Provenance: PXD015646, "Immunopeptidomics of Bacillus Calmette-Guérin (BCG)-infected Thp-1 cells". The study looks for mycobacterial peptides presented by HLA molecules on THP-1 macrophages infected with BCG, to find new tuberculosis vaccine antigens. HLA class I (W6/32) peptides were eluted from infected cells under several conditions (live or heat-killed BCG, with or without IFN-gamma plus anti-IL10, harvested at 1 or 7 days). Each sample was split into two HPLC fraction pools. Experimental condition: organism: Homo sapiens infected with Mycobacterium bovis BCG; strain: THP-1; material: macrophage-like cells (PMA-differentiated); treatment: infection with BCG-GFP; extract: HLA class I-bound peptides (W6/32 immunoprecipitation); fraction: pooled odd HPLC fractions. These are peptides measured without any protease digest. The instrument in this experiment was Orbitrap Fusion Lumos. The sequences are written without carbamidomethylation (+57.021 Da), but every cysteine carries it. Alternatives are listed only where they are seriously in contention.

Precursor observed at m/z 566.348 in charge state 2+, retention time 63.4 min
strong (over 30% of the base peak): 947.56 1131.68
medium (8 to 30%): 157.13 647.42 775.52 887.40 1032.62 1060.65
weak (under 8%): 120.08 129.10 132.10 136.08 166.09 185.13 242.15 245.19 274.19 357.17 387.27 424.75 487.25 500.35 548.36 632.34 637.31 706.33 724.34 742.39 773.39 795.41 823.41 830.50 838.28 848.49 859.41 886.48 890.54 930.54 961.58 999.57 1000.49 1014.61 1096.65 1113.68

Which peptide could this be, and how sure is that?
  ALGDKFLLRV | 99%

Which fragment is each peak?
120.08 (imm F), 157.13 (a2), 185.13 (b2), 242.15 (b3), 274.19 (y2), 357.17 (b4), 387.27 (y3), 500.35 (y4), 632.34 (b6), 647.42 (y5), 775.52 (y6), 890.54 (y7), 930.54 (y8-NH3), 947.56 (y8), 1014.61 (b9), 1060.65 (y9), 1131.68 (precursor)

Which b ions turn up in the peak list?
b2, b3, b4, b6 and b9.

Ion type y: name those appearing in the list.
y2, y3, y4, y5, y6, y7, y8 and y9.

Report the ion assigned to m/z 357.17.
Peak m/z 357.17 -> b4: the first 4 residues (ALGD), charge 1+.